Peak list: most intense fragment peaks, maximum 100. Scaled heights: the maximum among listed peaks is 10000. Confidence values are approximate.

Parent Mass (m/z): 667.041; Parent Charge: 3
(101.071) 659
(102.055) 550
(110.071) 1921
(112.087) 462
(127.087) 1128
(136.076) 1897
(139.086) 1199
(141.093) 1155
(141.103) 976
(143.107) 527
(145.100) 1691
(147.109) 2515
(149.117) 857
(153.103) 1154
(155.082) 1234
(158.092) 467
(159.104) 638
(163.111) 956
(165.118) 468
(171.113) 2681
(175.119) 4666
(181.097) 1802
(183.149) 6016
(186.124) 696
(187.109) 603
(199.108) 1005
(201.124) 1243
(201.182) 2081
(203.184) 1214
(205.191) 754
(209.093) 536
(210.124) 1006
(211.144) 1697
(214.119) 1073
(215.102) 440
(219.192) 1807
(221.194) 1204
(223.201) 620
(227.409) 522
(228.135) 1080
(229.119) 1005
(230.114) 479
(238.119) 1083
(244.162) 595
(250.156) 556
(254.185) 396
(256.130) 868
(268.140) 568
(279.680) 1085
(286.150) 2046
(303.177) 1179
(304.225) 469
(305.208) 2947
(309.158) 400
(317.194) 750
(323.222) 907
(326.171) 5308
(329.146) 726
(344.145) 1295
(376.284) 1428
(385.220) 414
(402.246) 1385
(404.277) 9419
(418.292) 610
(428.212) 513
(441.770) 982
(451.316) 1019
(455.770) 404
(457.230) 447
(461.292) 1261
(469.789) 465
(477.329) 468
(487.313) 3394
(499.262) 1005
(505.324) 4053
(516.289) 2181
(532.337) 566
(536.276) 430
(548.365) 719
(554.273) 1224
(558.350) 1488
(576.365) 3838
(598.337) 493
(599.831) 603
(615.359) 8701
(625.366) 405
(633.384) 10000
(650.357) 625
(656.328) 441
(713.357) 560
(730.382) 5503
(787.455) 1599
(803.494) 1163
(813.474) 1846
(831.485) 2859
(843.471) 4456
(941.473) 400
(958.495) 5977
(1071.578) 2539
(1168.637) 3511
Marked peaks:
| m/z | ion |
|---|---|
| 633.384 | b4 |
| 404.277 | b1 |
| 615.359 | y5 |
| 183.149 | int. PL-CO |
| 958.495 | y8 |
| 730.382 | y6 |
| 326.171 | int. PLD |
| 175.119 | y1 |
| 843.471 | y7 |
| 505.324 | b2 |
| 576.365 | b3 |
| 1168.637 | y10 |
| 487.313 | b2-H2O |
| 831.485 | b6 |
| 171.113 | int. PT-CO |
| 1071.578 | y9 |
| 516.289 | y4 |
| 286.150 | y2-NH3 |
| 813.474 | b6-H2O |
| 181.097 | int. PT-H2O |
| 211.144 | int. PL |
| 558.350 | b3-H2O |
| 376.284 | a1 |
| 402.246 | y3 |
| 344.145 | int. DLD |
| 201.124 | int. LD-CO |
| 155.082 | int. GP |
| 303.177 | y2 |
| 803.494 | a6 |
| 127.087 | int. GP-CO |
| 238.119 | int. GPT-H2O |
| 228.135 | int. VQ |
| 214.119 | int. VN |
| 199.108 | int. PT |
| 229.119 | int. LD |
| 499.262 | y4-NH3 |
| 256.130 | int. GPT |
| 329.146 | int. DVN |
| 548.365 | a3 |
| 186.124 | int. VN-CO |
| 101.071 | immonium Q |
| 187.109 | int. DV-CO |
| 713.357 | y6-NH3 |
| 428.212 | int. DVNV |
| 598.337 | y5-NH3 |
| 230.114 | int. TAG |
| 477.329 | a2 |
| 158.092 | y1-NH3 |
| 112.087 | immonium R-NH3 |
| 457.230 | int. LDLD |
| 215.102 | int. DV |
| 385.220 | y3-NH3 |
| 941.473 | y8-NH3 |
First choice: (itraq8)-VTAGPTPLDLDVNVQR 99%
Elemental formula: C80[13C]7H147N24[15N]O28
Calculated mass: 1998.1053 Da
Bonds covered: 14 of 15
Source protein: Serine/threonine-protein kinase MRCK alpha (CDC42BPA, A0A452FL12)
Protein positions: 418-433
Taxon: Capra hircus
Observed mass: 1998.101 Da

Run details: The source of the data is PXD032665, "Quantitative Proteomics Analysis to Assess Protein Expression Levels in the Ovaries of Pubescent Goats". Sample species: Capra hircus. Conditions of this sample: strain: Anhui white goat; material: ovary; itraq mix: prepubertal and pubertal ovaries. Proteins were proteolysed with trypsin. MS/MS acquired on Q Exactive HF.